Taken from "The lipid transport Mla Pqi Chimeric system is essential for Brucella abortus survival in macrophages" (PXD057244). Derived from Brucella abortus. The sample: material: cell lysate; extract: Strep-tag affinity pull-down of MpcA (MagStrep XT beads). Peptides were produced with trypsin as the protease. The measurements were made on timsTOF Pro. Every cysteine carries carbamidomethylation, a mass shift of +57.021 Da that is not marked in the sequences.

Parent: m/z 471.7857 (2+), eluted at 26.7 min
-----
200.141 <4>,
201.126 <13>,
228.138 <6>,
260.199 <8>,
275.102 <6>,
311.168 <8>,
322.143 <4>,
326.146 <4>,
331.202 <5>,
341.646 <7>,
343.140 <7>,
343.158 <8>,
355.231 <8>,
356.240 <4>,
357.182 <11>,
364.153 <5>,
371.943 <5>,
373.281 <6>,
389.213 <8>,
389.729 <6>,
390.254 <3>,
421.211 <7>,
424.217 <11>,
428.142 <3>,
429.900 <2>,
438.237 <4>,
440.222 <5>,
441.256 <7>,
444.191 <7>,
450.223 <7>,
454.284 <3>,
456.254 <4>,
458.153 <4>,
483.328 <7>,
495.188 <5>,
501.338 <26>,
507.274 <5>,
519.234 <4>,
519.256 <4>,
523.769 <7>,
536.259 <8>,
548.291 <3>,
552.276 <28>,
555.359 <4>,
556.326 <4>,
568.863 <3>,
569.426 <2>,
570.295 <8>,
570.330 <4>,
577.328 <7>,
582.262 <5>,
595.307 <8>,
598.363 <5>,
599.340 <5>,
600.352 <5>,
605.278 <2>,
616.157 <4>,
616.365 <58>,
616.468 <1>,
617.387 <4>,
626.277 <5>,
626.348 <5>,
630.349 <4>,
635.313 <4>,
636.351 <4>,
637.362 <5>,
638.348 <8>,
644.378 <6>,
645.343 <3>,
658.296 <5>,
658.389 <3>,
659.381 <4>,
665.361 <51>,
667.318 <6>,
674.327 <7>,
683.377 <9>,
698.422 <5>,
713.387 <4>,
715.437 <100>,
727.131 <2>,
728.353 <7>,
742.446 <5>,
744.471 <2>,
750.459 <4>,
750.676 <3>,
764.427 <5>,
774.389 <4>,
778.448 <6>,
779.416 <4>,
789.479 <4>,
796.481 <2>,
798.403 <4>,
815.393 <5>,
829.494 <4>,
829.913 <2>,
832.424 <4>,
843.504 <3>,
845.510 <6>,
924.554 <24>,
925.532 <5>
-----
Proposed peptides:
1. QVVDQLIK 0.98
Mods: none
Molecular formula: C42H75N11O13
Calculated monoisotopic mass: 941.5546 Da
Mass error: +2.4 ppm
Matched intensity: 45%
Bond coverage: 5 of 7
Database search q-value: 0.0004
Species: Brucella abortus
Measured neutral mass: 941.557 Da
Order taken from the database: Q1-V2, I7-K8
Fragment matches: 200.141 = a2, 228.138 = b2, 260.199 = y2, 373.281 = y3, 424.217 = b4-H2O, 483.328 = y4-H2O, 501.338 = y4, 552.276 = b5-H2O, 570.295 = b5, 598.363 = y5-H2O, 599.340 = y5-NH3, 616.365 = y5, 665.361 = b6-H2O, 683.377 = b6, 698.422 = y6-NH3, 715.437 = y6, 778.448 = b7-H2O, 779.416 = b7-NH3, 796.481 = y7-H2O